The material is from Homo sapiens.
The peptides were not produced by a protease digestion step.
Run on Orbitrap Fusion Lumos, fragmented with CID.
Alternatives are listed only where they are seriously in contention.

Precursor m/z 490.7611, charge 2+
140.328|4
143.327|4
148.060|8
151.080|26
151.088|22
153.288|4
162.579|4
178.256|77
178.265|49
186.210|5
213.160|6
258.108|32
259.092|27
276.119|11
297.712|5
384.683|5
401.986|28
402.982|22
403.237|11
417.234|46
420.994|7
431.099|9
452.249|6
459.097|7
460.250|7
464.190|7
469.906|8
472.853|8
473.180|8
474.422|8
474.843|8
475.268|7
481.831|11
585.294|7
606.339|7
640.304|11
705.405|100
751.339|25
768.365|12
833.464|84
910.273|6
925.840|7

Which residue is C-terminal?
Glutamate [E].

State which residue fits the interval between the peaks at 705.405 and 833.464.
The match is glutamine (Q): gap 128.059, residue mass 128.059.

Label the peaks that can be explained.
| m/z | ion |
|---|---|
| 705.405 | b7 |
| 833.464 | b8 |
| 417.234 | b8²⁺ |
| 258.108 | y2-H2O |
| 259.092 | y2-NH3 |
| 751.339 | y7-NH3 |
| 768.365 | y7 |
| 276.119 | y2 |
| 640.304 | y6 |
| 148.060 | y1 |
| 606.339 | b6 |
| 213.160 | b2 |
| 384.683 | y7²⁺ |

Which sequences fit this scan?
1) VLQGHAVQE (confidence 98%)

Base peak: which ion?
What appears at m/z 705.405 is b7, namely the first 7 residues (VLQGHAV), charge 1+.